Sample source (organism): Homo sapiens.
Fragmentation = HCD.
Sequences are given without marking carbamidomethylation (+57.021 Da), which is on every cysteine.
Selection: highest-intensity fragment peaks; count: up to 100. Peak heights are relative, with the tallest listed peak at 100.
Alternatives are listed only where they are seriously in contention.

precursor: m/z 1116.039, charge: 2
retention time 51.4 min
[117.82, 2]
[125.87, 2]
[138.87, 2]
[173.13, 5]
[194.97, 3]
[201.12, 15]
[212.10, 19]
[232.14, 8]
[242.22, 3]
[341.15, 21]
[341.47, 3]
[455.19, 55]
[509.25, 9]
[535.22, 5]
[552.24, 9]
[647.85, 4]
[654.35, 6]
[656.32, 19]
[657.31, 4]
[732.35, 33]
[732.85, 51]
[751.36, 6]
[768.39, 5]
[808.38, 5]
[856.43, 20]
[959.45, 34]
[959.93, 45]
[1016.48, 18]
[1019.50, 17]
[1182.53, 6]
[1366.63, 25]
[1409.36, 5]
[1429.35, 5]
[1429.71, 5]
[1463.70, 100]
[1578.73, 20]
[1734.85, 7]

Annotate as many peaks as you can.
y2 +GR (232.14); y4 +NY (509.25); y5 +F (656.32); y7 +SI (856.43); y8 +Y (1019.50); y11 +PSY (1366.63); y12 +P (1463.70); y12^2 (732.35); y16^2 (959.45); b2 +SL (201.12); b6 (654.35); b7 +N (768.39); b7-NH3 (751.36); a2 (173.13); internal PN (212.10); internal PNE (341.15); internal PNEN (455.19); internal PNENP (552.24); y12^2 isotope (732.85)

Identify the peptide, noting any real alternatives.
SLLPNENPPSYYSIFNYGR (prob. 99%)

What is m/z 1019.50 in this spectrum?
That's y8 at m/z 1019.50, in other words the last 8 residues (YSIFNYGR), charge 1+.

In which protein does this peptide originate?
Transmembrane protein 171 (TMEM171, Q8WVE6), residues 244 to 262.